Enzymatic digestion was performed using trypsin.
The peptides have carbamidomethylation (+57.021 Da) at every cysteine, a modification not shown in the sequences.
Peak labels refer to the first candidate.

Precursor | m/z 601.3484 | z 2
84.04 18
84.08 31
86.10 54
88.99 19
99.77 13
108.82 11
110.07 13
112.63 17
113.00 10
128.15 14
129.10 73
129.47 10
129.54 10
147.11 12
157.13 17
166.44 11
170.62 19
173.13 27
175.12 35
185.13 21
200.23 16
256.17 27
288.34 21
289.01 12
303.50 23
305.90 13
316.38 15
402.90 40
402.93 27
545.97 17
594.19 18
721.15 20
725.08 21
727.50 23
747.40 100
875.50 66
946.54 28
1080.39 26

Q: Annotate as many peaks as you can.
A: 175.12 -> y1 +R, 747.40 -> y6, 875.50 -> y7 +K, 946.54 -> y8 +A, 185.13 -> b2 +IA, 256.17 -> b3 +A, 157.13 -> a2, 84.04 -> immonium E-H2O, 84.08 -> immonium K-NH3, 86.10 -> immonium L/I

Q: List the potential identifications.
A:
1. IAAAKDESIKR (secure, 99%)

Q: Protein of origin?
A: MIF4G domain-containing protein (G4VTK4), residues 443 to 453; number of other genes with the same peptide: 2.

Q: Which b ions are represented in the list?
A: b2 and b3.